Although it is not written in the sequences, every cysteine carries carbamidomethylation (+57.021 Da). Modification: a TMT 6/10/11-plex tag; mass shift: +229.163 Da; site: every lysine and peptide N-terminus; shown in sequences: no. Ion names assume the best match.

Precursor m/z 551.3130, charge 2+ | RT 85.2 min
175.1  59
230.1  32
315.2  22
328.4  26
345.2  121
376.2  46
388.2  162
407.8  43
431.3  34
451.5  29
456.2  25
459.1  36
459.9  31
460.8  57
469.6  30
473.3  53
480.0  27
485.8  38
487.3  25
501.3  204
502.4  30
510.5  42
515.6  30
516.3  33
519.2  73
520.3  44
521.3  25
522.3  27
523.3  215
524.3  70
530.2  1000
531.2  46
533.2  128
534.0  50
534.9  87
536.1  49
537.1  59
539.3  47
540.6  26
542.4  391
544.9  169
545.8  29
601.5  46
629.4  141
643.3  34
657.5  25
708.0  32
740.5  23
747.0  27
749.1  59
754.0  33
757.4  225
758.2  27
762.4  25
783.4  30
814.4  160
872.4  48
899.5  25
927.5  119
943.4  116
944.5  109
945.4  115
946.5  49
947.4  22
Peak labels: {"175.1": "y1", "345.2": "b1 or y3", "431.3": "a2", "459.1": "b2", "473.3": "y4", "530.2": "b3", "531.2": "b3 isotope", "542.4": "parent-H2O 2+", "629.4": "b4", "643.3": "y6", "757.4": "y7 or b5", "814.4": "b6", "899.5": "a7", "927.5": "b7"}
Leading candidate: DNAVQGLR
Posterior probability: 99%
Mods: only the fixed ones | Molecular formula: C43[13C]4H81N14[15N]O15 | Monoisotopic mass: 1100.6141 Da | Mass error: -2.4 ppm | Explained intensity: 46% | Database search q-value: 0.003 | Protein match: Leucine-rich repeat-containing protein 59 (Lrrc59, Q5RJR8)

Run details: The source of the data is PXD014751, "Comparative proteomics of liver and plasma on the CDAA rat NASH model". Source organism: Rattus norvegicus. Recorded for this sample: strain: Han Wistar (RjHan:WI); time: 12 weeks on diet; diet: CDAA and CSAA animals mixed in one TMT plex. Enzyme used for proteolysis: trypsin. Mass spectrometer Orbitrap Fusion Lumos, fragmentation CID. The fragment scans are low resolution (about ±0.5 m/z).